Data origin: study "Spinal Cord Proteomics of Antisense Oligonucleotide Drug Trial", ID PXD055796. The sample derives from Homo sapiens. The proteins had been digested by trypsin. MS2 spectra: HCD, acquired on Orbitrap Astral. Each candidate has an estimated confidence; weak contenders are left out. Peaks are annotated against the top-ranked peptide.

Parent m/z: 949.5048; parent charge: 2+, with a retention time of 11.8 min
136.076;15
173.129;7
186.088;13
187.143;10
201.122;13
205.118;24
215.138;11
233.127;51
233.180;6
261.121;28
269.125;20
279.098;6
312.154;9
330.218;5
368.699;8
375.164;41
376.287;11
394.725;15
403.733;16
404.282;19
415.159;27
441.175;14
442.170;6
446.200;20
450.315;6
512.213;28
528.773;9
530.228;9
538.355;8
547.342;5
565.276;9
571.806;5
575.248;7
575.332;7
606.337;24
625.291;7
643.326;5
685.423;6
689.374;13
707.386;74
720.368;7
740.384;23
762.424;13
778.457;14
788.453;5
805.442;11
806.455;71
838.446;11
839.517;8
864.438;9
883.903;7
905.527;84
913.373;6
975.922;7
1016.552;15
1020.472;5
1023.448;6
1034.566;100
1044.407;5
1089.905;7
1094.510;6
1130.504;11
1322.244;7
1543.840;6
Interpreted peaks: b7 (1034.566) | b6 (905.527) | b4 (707.386) | b5 (806.455) | internal PY-CO (233.127) | internal PYN (375.164) | internal PY (261.121) | y2 (205.118) | b3 (606.337) | internal PYNA (446.200) | b1 (404.282) | b7-H2O (1016.552) | imm(Y) (136.076) | a5 (778.457) | b4-H2O (689.374) | internal TV (201.122) | internal NA (186.088) | internal TL (215.138) | a1 (376.287) | internal TL-CO (187.143) | y8 (864.438) | internal TV-CO (173.129)
Best candidate: (+304.21)-VSDTVVEPYNATLSV
Confidence: 99%
Modifications: a TMTpro tag on the N-terminus
Calculated mass: 1897.0005 Da
Error: -2.9 ppm
Intensity explained: 63%
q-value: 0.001
Neutral mass: 1896.995 Da
Specificity: one end was not made by the enzyme